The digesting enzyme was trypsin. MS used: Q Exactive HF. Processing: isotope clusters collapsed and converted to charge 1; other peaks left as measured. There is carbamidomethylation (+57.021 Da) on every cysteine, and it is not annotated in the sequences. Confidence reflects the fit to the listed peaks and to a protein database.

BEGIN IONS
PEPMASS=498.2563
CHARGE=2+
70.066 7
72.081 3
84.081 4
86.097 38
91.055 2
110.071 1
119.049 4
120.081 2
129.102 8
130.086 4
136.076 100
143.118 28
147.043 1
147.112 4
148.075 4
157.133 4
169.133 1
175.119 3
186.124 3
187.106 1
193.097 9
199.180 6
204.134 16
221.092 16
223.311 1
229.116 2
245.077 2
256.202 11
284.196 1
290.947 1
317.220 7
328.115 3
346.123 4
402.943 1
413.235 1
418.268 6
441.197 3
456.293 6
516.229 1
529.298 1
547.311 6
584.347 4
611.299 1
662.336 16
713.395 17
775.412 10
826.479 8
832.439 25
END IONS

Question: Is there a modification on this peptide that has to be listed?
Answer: No, none.

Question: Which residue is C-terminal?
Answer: Lysine (K).

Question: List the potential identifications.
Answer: YGLDETIGK
P(correct): 0.99

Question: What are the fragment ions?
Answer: immonium K-NH3 at 84.081 | immonium L/I at 86.097 | y1-H2O at 129.102 | y1-NH3 at 130.086 | immonium Y at 136.076 | y1 at 147.112 | y2-H2O at 186.124 | y2-NH3 at 187.106 | a2 at 193.097 | y2 at 204.134 | b2 at 221.092 | int(LD) at 229.116 | int(DE) at 245.077 | y3 at 317.220 | int(DET-H2O) at 328.115 | int(DET) at 346.123 | y4 at 418.268 | y5-H2O at 529.298 | y5 at 547.311 | y6 at 662.336 | y7 at 775.412 | y8 at 832.439